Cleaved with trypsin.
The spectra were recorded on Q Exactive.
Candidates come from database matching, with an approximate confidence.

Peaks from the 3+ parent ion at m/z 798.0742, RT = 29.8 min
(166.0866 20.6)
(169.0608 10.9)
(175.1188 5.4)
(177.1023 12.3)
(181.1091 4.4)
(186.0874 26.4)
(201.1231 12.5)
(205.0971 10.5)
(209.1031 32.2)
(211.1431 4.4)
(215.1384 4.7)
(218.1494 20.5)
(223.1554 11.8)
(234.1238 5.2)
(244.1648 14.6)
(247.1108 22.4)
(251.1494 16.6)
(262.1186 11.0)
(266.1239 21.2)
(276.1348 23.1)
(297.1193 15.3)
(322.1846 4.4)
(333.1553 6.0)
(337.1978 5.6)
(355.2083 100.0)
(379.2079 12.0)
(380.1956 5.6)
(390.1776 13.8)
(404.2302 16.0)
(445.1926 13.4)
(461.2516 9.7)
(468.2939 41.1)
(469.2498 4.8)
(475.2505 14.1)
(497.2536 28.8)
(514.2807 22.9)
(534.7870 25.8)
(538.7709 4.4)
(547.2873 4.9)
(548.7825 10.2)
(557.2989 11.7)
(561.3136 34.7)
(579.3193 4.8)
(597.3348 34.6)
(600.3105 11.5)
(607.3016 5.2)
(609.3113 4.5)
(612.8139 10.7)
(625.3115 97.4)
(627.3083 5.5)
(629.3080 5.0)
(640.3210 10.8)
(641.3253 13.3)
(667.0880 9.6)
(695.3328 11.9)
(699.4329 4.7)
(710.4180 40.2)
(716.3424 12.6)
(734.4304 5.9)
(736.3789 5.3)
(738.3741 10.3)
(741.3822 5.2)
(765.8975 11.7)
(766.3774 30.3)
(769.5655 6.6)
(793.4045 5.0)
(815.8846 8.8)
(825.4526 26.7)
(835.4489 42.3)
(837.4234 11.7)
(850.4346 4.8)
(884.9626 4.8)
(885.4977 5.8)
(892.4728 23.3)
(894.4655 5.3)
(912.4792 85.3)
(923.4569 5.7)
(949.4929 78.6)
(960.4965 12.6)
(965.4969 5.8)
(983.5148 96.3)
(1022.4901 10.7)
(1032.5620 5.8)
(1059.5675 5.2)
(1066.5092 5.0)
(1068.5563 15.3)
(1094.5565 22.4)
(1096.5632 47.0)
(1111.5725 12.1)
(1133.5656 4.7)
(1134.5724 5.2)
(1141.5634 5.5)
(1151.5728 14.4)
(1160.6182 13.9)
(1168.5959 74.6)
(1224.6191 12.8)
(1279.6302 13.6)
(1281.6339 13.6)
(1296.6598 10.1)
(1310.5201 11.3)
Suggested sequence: VM[Oxidation]IHQPLGGFQGQASDIEIHAK (prob. 0.99)
Mods: oxidation on M2; Calculated mass: 2391.2005 Da; Bond coverage: 17 of 21; Precursor neutral mass: 2391.201 Da; Residues the ladder does not order: V1-M2, I3-H4, P6-L7, A21-K22
Assignments: 218.15 is y2, 355.21 is y3, 468.29 is y4, 597.33 is y5, 710.42 is y6, 825.45 is y7, 912.48 is y8, 983.51 is y9, 1111.57 is y10, 1168.60 is y11, 1296.66 is y12, 247.11 is b2, 497.25 is b4, 625.31 is b5, 835.45 is b7, 892.47 is b8, 949.49 is b9, 475.25 is b9^2+, 1096.56 is b10, 548.78 is b10^2+, 1224.62 is b11, 612.81 is b11^2+, 1281.63 is b12, 641.33 is b12^2+, 201.12 is y2-NH3, 337.20 is y3-H2O, 579.32 is y5-H2O, 894.47 is y8-H2O, 965.50 is y9-H2O, 1094.56 is y10-NH3, 547.29 is y10-H2O^2+, 1151.57 is y11-NH3, 1279.63 is y12-NH3, 640.32 is y12-NH3^2+, 561.31 is b5-CH4SO, 607.30 is b5-H2O, 885.50 is b9-CH4SO, 1032.56 is b10-CH4SO, 1160.62 is b11-CH4SO, 177.10 is int(GF-CO), 181.11 is int(HA-CO), 186.09 is int(QG), 205.10 is int(GF), 209.10 is int(HA), 211.14 is int(PL), 223.16 is int(IH-CO), 251.15 is int(IH), 262.12 is int(GGF), 266.12 is int(HQ), 276.13 is int(FQ), 322.18 is int(IHA), 333.16 is int(GFQ), 379.21 is int(IHQ), 380.20 is int(EIH), 390.18 is int(GGFQ), 445.19 is int(SDIE), 600.31 is int(PLGGFQ)